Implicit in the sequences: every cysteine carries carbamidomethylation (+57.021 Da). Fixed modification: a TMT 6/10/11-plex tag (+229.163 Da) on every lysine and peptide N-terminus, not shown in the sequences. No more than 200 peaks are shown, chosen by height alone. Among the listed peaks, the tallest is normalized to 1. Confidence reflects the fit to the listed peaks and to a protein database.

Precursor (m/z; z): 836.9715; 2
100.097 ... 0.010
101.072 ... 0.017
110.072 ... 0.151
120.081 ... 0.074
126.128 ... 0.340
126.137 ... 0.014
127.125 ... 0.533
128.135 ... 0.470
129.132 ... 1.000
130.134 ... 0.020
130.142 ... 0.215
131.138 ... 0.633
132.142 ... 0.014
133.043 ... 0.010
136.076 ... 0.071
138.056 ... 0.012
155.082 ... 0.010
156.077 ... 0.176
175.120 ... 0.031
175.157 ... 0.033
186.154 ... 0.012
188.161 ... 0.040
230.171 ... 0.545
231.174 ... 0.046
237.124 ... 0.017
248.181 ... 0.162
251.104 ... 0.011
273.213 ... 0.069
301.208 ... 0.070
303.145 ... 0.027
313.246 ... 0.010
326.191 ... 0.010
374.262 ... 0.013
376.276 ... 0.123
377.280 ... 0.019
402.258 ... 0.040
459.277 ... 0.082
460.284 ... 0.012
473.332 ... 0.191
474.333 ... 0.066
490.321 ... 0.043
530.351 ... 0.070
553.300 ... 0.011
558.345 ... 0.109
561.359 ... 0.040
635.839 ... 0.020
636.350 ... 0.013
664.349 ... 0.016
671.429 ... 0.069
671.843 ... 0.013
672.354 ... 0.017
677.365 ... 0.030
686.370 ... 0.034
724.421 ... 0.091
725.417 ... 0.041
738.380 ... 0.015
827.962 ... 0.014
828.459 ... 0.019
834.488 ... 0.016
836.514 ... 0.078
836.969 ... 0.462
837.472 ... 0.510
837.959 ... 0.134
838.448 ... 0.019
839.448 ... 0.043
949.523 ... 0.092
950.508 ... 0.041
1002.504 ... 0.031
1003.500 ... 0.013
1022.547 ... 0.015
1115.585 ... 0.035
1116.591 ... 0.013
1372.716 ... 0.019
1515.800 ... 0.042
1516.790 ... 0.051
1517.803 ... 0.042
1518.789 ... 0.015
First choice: ATGVLYDYANK, probability 0.99
PTMs: only the fixed ones; Formula: C71[13C]8H123N15[15N]2O22; Precursor error: +2.8 ppm; Matched intensity: 78%; Bonds covered: 10 of 10; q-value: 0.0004; Measured neutral mass: 1671.928 Da
Labelled peaks:
126.128,reporter
127.125,reporter
128.135,reporter
129.132,reporter
130.134,reporter
130.142,reporter
131.138,reporter
132.142,reporter iso1
136.076,imm Y
230.171,cleaved tag
231.174,cleaved tag iso1
273.213,a1
301.208,b1
374.262,a2
376.276,y1
377.280,y1 iso1
402.258,b2
459.277,b3
460.284,b3 iso1
490.321,y2
530.351,a4
558.345,b4
561.359,y3
636.350,y9++
671.429,b5
724.421,y4
827.962,precursor-H2O++
828.459,precursor-NH3++
834.488,b6
836.969,precursor++
837.472,precursor++ iso1
839.448,y5
949.523,b7
1002.504,y6
1003.500,y6 iso1
1115.585,y7
1116.591,y7 iso1
1372.716,y10

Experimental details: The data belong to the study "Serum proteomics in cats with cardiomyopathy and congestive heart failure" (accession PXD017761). Organism of origin: Felis catus. The study looks for serum protein biomarkers of feline primary cardiomyopathy with congestive heart failure. Serum from cats with cardiomyopathy and congestive heart failure, cats with asymptomatic cardiomyopathy and healthy cats was compared by TMT-based quantitative proteomics. Each run is a TMT sixplex pool of five samples plus a pooled internal standard. Conditions of this sample: material: serum. Proteins were cut into peptides with trypsin. The mass spectrometer was Q Exactive.